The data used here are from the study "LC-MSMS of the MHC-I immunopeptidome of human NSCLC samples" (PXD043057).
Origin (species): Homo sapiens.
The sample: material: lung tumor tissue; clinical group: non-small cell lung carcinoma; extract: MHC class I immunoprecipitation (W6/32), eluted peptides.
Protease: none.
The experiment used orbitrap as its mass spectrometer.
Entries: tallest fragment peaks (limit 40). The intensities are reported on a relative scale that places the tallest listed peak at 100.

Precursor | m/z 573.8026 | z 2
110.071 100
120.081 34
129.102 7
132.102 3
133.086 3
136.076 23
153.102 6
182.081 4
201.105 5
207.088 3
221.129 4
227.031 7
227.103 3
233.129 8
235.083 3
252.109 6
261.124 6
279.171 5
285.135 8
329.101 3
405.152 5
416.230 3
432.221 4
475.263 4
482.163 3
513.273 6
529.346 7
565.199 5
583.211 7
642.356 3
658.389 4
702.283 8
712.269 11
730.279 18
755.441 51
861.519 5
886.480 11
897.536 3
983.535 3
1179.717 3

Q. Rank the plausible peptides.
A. YPMPELGRAL
Estimated probability: 99%

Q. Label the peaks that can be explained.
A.
132.102: y1+
136.076: Imm-Y
233.129: a2+
261.124: b2+
529.346: y5+
658.389: y6+
755.441: y7+
886.480: y8+
983.535: y9+

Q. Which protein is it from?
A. Granule associated Rac and RHOG effector protein 1 (GARRE1, O15063), residues 32 to 41.

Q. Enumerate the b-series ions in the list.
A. b2.

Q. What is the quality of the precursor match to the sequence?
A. Theoretical m/z 573.8024; mass error +0.3 ppm.